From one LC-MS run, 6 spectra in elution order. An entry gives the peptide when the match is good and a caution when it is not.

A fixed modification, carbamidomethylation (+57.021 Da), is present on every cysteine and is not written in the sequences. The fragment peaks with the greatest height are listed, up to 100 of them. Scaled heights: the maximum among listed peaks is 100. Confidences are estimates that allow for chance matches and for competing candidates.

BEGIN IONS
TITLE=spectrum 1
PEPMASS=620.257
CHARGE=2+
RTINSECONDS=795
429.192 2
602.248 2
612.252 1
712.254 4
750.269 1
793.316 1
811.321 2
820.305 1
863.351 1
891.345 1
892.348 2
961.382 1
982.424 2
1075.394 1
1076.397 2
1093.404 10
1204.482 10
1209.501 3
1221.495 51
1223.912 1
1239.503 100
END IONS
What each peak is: none
Likeliest peptide: not identified

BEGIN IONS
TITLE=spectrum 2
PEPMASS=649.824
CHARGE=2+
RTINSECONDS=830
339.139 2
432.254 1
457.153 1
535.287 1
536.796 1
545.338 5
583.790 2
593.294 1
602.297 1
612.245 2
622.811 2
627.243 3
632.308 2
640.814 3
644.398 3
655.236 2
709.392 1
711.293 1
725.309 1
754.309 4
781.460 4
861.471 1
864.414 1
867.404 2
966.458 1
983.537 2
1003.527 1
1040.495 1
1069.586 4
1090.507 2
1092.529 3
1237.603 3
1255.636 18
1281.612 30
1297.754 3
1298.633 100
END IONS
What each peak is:
- 432.254: y4
- 545.338: y5 +I
- 644.398: y6 +V
- 781.460: y7 +H
- 1069.586: y10 +SSN
- 535.287: y10²⁺
- 655.236: b6
- 754.309: b7 +V
- 867.404: b8 +I
- 966.458: b9 +V
- 583.790: y11-H2O²⁺
- 627.243: a6
- 640.814: parent-H2O²⁺
- 1298.633: parent
Likeliest peptide: [+43.0058]-ADSSNHVIVSAR
Certainty: 35%
Other possibilities: none

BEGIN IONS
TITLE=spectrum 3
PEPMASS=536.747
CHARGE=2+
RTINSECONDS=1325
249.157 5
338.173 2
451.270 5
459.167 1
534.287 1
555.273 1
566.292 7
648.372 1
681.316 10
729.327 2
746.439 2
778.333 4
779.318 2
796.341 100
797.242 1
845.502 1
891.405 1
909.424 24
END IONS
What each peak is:
- 566.292: y4
- 681.316: y5 +D
- 796.341: y6 +D
- 909.424: y7 +I
- 778.333: y6-H2O
- 779.318: y6-NH3
- 891.405: y7-H2O
- 249.157: a2
- 459.167: IDDD internal
Likeliest peptide: YIDDDLYR
Certainty: 99%
Other possibilities: none
From protein: Tail specific protease domain-containing protein (PDIGIT_LOCUS6652, A0A9W4XIW2)
Protein's organism: Periconia digitata

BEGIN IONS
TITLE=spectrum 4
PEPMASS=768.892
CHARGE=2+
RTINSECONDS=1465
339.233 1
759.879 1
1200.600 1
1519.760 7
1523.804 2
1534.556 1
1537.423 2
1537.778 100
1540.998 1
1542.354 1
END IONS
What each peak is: none
Likeliest peptide: no reliable match

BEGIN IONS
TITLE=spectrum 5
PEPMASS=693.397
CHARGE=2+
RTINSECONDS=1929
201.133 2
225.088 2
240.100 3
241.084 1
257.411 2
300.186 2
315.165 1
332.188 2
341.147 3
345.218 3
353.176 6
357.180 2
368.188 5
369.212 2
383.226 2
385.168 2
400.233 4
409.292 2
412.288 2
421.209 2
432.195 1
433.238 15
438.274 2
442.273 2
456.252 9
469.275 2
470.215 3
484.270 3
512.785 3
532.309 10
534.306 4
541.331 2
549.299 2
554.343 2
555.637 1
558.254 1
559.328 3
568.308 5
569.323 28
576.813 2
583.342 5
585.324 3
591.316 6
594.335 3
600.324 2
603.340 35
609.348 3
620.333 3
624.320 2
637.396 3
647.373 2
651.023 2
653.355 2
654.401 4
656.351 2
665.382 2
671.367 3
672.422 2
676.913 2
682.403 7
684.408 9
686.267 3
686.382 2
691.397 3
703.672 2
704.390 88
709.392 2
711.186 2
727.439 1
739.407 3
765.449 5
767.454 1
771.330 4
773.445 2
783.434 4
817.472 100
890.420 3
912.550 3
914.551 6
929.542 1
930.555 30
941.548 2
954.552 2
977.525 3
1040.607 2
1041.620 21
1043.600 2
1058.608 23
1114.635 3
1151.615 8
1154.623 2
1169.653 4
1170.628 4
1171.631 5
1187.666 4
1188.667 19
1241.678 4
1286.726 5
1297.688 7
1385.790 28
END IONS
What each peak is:
- 332.188: y3 +NAK
- 433.238: y4 +T
- 532.309: y5 +V
- 603.340: y6 +A
- 704.390: y7 +T
- 817.472: y8 +L
- 930.555: y9 +L
- 1058.608: y10 +Q
- 1187.666: y11 +E
- 594.335: y11²⁺
- 1286.726: y12 +V
- 456.252: b4
- 569.323: b5 +L
- 682.403: b6 +L
- 315.165: y3-NH3
- 585.324: y6-H2O
- 686.382: y7-H2O
- 400.233: y8-H2O²⁺
- 912.550: y9-H2O
- 1040.607: y10-H2O
- 1169.653: y11-H2O
- 1170.628: y11-NH3
- 665.382: b6-NH3
- 765.449: b7-H2O
- 1151.615: b11-NH3
- 300.186: a3
- 541.331: a5
- 684.408: parent-H2O²⁺
- 1385.790: parent
- 484.270: EQLL internal
- 1171.631: y11-NH3 iso1
Likeliest peptide: VVEQLLTAVTNAK
Certainty: 99%
Other possibilities: none
From protein: V-type proton ATPase subunit G (PDIGIT_LOCUS12619, A0A9W4UNZ6)
Protein's organism: Periconia digitata

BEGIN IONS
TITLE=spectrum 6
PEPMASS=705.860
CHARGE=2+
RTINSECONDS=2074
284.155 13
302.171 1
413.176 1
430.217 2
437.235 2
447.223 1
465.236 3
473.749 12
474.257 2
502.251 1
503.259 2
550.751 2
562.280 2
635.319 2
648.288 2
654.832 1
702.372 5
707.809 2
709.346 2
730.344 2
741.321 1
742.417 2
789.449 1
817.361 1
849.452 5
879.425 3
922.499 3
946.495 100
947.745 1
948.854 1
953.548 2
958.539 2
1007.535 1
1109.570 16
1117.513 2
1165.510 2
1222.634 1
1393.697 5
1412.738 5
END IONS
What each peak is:
- 474.257: y4
- 702.372: y6 +ID
- 849.452: y7 +F
- 946.495: y8 +P
- 473.749: y8²⁺
- 1109.570: y9 +Y
- 1222.634: y10 +L
- 302.171: b3 +STL
- 465.236: b4 +Y
- 562.280: b5 +P
- 709.346: b6 +F
- 284.155: b3-H2O
- 447.223: b4-H2O
- 437.235: a4
Likeliest peptide: STLYPFIDGEIR
Certainty: 90%
Other possibilities: none
From protein: Glycerol-3-phosphate dehydrogenase (PDIGIT_LOCUS11797, A0A9W4UMG5)
Protein's organism: Periconia digitata

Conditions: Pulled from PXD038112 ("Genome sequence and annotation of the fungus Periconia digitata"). Sample from Periconia digitata. Recorded for this sample: strain: Y3 (CNCM I-4278); material: mycelium. The enzyme used for digestion was trypsin. Recorded on timsTOF Pro.